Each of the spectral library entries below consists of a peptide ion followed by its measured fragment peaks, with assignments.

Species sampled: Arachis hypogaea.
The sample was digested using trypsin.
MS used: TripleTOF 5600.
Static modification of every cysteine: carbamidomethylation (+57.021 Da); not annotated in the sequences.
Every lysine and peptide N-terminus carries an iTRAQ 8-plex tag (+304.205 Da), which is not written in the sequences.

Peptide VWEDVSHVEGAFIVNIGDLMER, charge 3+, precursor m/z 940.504
mz = 259.090 | y = 100
mz = 834.429 | y = 92 | ann = b4
mz = 548.287 | y = 80 | ann = y4
mz = 451.326 | y = 77
mz = 1157.599 | y = 75 | ann = b7
mz = 1159.638 | y = 66 | ann = y10
mz = 175.117 | y = 63 | ann = y1
mz = 110.065 | y = 60
mz = 1020.526 | y = 60 | ann = b6
mz = 947.471 | y = 59 | ann = y8
mz = 1020.579 | y = 53
mz = 1021.547 | y = 47
mz = 835.461 | y = 47
mz = 143.102 | y = 47
mz = 721.881 | y = 46 | ann = b10²⁺
mz = 404.278 | y = 43 | ann = b1
mz = 219.188 | y = 42
mz = 1046.563 | y = 41
mz = 846.476 | y = 41
mz = 1434.828 | y = 40
mz = 834.450 | y = 40
mz = 255.078 | y = 40
mz = 255.089 | y = 40
mz = 305.212 | y = 39
mz = 720.346 | y = 37 | ann = y6
mz = 201.185 | y = 37
mz = 565.312 | y = 36
mz = 1513.777 | y = 36 | ann = b11
mz = 833.433 | y = 35 | ann = y7
mz = 1443.718 | y = 34
mz = 1139.584 | y = 34 | ann = b7-H2O
mz = 404.290 | y = 33
mz = 933.520 | y = 33 | ann = b5
mz = 141.093 | y = 33
mz = 173.124 | y = 33
mz = 1307.716 | y = 31
mz = 556.291 | y = 31
mz = 136.069 | y = 30
mz = 358.155 | y = 30
mz = 145.094 | y = 30
mz = 404.262 | y = 30
mz = 1002.512 | y = 30 | ann = b6-H2O
mz = 1046.510 | y = 30 | ann = y9
mz = 147.105 | y = 30
mz = 209.141 | y = 30
mz = 603.320 | y = 27
mz = 830.940 | y = 27 | ann = b12²⁺
mz = 741.371 | y = 27
mz = 385.184 | y = 27
mz = 755.433 | y = 27
mz = 1003.568 | y = 27
mz = 383.200 | y = 26
mz = 816.466 | y = 26
mz = 577.301 | y = 25
mz = 590.367 | y = 25 | ann = b2
mz = 989.498 | y = 25
mz = 312.132 | y = 24
mz = 502.241 | y = 24
mz = 323.219 | y = 23
mz = 861.479 | y = 23
mz = 722.398 | y = 23
mz = 1434.760 | y = 23 | ann = y13
mz = 749.435 | y = 23
mz = 931.468 | y = 23
Estimated confidence: firm, 99%

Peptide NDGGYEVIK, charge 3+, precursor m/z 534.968
mz = 451.314 | y = 100 | ann = y1
mz = 648.326 | y = 61 | ann = b4
mz = 136.071 | y = 60
mz = 940.439 | y = 56 | ann = b6
mz = 201.178 | y = 49
mz = 219.187 | y = 36
mz = 564.412 | y = 34 | ann = y2
mz = 564.388 | y = 33
mz = 663.314 | y = 31
mz = 420.232 | y = 30
mz = 811.393 | y = 26 | ann = b5
mz = 663.335 | y = 24
mz = 419.250 | y = 18 | ann = b1
mz = 783.396 | y = 18 | ann = a5
mz = 203.180 | y = 18
mz = 143.095 | y = 15
mz = 305.197 | y = 15
mz = 221.192 | y = 13
mz = 205.187 | y = 12
mz = 591.292 | y = 11
mz = 419.264 | y = 11
mz = 145.095 | y = 11
mz = 620.329 | y = 10 | ann = a4
mz = 201.119 | y = 10
mz = 141.092 | y = 10
mz = 223.196 | y = 10
mz = 376.250 | y = 9
mz = 776.426 | y = 9
mz = 145.104 | y = 9
mz = 305.204 | y = 9
mz = 110.066 | y = 9
mz = 147.107 | y = 8
mz = 215.117 | y = 8
mz = 233.128 | y = 8
mz = 724.422 | y = 8
mz = 133.037 | y = 8
mz = 630.318 | y = 7 | ann = b4-H2O
mz = 450.313 | y = 7
mz = 811.370 | y = 7
mz = 663.465 | y = 6 | ann = y3
mz = 912.420 | y = 6
mz = 102.049 | y = 6
mz = 1039.501 | y = 6 | ann = b7
mz = 452.333 | y = 6
mz = 160.081 | y = 6
mz = 552.297 | y = 6
mz = 489.263 | y = 6
mz = 305.219 | y = 6
mz = 163.102 | y = 6
mz = 162.094 | y = 6
mz = 776.389 | y = 6
mz = 185.161 | y = 6
mz = 477.254 | y = 6
mz = 647.319 | y = 6
mz = 246.124 | y = 5
mz = 835.583 | y = 5
mz = 304.219 | y = 5
mz = 129.100 | y = 5
mz = 923.409 | y = 5 | ann = b6-NH3
mz = 130.084 | y = 5
mz = 859.477 | y = 5
mz = 159.102 | y = 5
mz = 637.344 | y = 5
mz = 679.425 | y = 5
Estimated confidence: firm, 98%

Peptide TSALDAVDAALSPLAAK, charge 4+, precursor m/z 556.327
mz = 259.144 | y = 100
mz = 136.074 | y = 79
mz = 753.357 | y = 70
mz = 287.140 | y = 69
mz = 451.311 | y = 51 | ann = y1
mz = 792.453 | y = 46
mz = 564.328 | y = 45 | ann = b3
mz = 201.182 | y = 42
mz = 219.194 | y = 35
mz = 522.352 | y = 28 | ann = y2
mz = 591.285 | y = 27
mz = 418.296 | y = 27
mz = 803.542 | y = 26
mz = 593.398 | y = 24 | ann = y3
mz = 187.070 | y = 24
mz = 677.414 | y = 23 | ann = b4
mz = 175.115 | y = 22
mz = 358.181 | y = 22
mz = 260.144 | y = 21
mz = 305.210 | y = 20
mz = 590.290 | y = 18
mz = 520.263 | y = 18
mz = 863.480 | y = 18 | ann = b6
mz = 519.259 | y = 17
mz = 475.272 | y = 16
mz = 404.240 | y = 16
mz = 231.149 | y = 16
mz = 404.224 | y = 15
mz = 153.107 | y = 15
mz = 792.414 | y = 15
mz = 706.482 | y = 15 | ann = y4
mz = 563.348 | y = 15
mz = 141.099 | y = 14
mz = 213.087 | y = 14
mz = 286.142 | y = 14
mz = 406.262 | y = 14 | ann = b1
mz = 221.190 | y = 13
mz = 536.337 | y = 13 | ann = a3
mz = 147.109 | y = 13
mz = 493.296 | y = 13 | ann = b2
mz = 475.292 | y = 13
mz = 546.304 | y = 13
mz = 159.072 | y = 13
mz = 183.151 | y = 13
mz = 161.108 | y = 12
mz = 203.184 | y = 12
mz = 803.535 | y = 12 | ann = y5
mz = 215.108 | y = 12
mz = 792.430 | y = 12 | ann = b5
mz = 201.119 | y = 12
mz = 230.111 | y = 12
mz = 323.210 | y = 12
mz = 590.316 | y = 11
mz = 792.486 | y = 11
mz = 863.518 | y = 11
mz = 357.188 | y = 11
mz = 405.222 | y = 10
mz = 591.311 | y = 10
mz = 419.240 | y = 10
mz = 501.246 | y = 10
mz = 539.298 | y = 9
mz = 890.582 | y = 9
mz = 309.159 | y = 9
mz = 436.242 | y = 9
Estimated confidence: firm, 99%

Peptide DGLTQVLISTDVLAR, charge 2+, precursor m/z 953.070
mz = 1905.139 | y = 100
mz = 1905.094 | y = 42 | ann = p
mz = 1905.055 | y = 33
mz = 420.235 | y = 9 | ann = b1
mz = 175.115 | y = 7 | ann = y1
mz = 1789.146 | y = 6
mz = 761.426 | y = 5 | ann = y7
mz = 590.345 | y = 5 | ann = b3
mz = 1316.765 | y = 5
mz = 219.189 | y = 5
mz = 143.096 | y = 5
mz = 458.303 | y = 5 | ann = y4
mz = 201.178 | y = 5
mz = 1485.900 | y = 5
mz = 1031.637 | y = 4
mz = 259.090 | y = 4
mz = 918.521 | y = 4 | ann = b6
mz = 691.394 | y = 4 | ann = b4
mz = 987.581 | y = 4 | ann = y9
mz = 203.179 | y = 4
mz = 255.083 | y = 4
mz = 562.354 | y = 4 | ann = a3
mz = 1144.711 | y = 4
mz = 874.492 | y = 3 | ann = y8
mz = 1485.843 | y = 3 | ann = y14
mz = 1214.757 | y = 3
mz = 221.190 | y = 3
mz = 458.327 | y = 3
mz = 531.309 | y = 3
mz = 1486.973 | y = 3
mz = 762.451 | y = 3
mz = 1087.680 | y = 3
mz = 420.221 | y = 3
mz = 420.250 | y = 3
mz = 147.105 | y = 3
mz = 937.556 | y = 3
mz = 573.343 | y = 3 | ann = y5
mz = 820.489 | y = 3
mz = 400.216 | y = 3
mz = 932.519 | y = 2
mz = 163.100 | y = 2
mz = 944.590 | y = 2
mz = 420.227 | y = 2
mz = 420.244 | y = 2
mz = 458.318 | y = 2
mz = 246.149 | y = 2
mz = 419.257 | y = 2
mz = 141.098 | y = 2
mz = 451.315 | y = 2
mz = 918.546 | y = 2
mz = 428.264 | y = 2
mz = 945.065 | y = 2
mz = 700.353 | y = 2
mz = 801.452 | y = 2 | ann = b5-H2O
mz = 468.276 | y = 2
mz = 452.309 | y = 2
mz = 874.521 | y = 2
mz = 458.272 | y = 2
mz = 477.252 | y = 2 | ann = b2
mz = 987.633 | y = 2
mz = 138.034 | y = 2
mz = 370.225 | y = 2
mz = 824.388 | y = 2
mz = 919.567 | y = 2
Estimated confidence: firm, 99%

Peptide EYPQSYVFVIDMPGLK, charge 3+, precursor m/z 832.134
mz = 451.319 | y = 100 | ann = y1
mz = 201.181 | y = 57
mz = 2492.416 | y = 54
mz = 136.070 | y = 50
mz = 138.030 | y = 48
mz = 259.090 | y = 43
mz = 1171.604 | y = 41 | ann = b7
mz = 1000.584 | y = 40
mz = 219.194 | y = 38
mz = 693.451 | y = 36
mz = 1017.591 | y = 36
mz = 1171.620 | y = 34
mz = 143.097 | y = 32
mz = 255.083 | y = 30
mz = 305.208 | y = 30
mz = 597.321 | y = 30 | ann = b2
mz = 1662.890 | y = 30
mz = 964.539 | y = 28 | ann = y6
mz = 1279.646 | y = 28
mz = 201.126 | y = 27
mz = 580.361 | y = 27
mz = 718.515 | y = 27
mz = 1808.017 | y = 26
mz = 789.470 | y = 26
mz = 718.483 | y = 25 | ann = y4
mz = 1148.633 | y = 25
mz = 1085.666 | y = 24
mz = 781.417 | y = 24
mz = 434.253 | y = 24 | ann = b1
mz = 1659.936 | y = 23
mz = 869.471 | y = 23
mz = 201.172 | y = 23
mz = 145.097 | y = 23
mz = 881.521 | y = 23
mz = 219.184 | y = 23
mz = 1318.709 | y = 23
mz = 822.432 | y = 23 | ann = b4
mz = 564.410 | y = 23 | ann = y2
mz = 546.358 | y = 23
mz = 1392.755 | y = 23
mz = 538.346 | y = 23
mz = 640.325 | y = 22
mz = 229.116 | y = 22
mz = 528.249 | y = 22
mz = 159.090 | y = 21
mz = 191.107 | y = 21
mz = 564.391 | y = 21
mz = 792.538 | y = 21
mz = 1017.532 | y = 21
mz = 753.416 | y = 21
mz = 871.469 | y = 21
mz = 1101.655 | y = 21
mz = 849.550 | y = 20
mz = 1007.578 | y = 20
mz = 519.259 | y = 20
mz = 104.048 | y = 20
mz = 551.318 | y = 20
mz = 674.423 | y = 20
mz = 877.468 | y = 20
mz = 163.106 | y = 19
mz = 652.398 | y = 19
mz = 468.260 | y = 19
mz = 675.448 | y = 19
mz = 909.461 | y = 19 | ann = b5
Estimated confidence: firm, 99%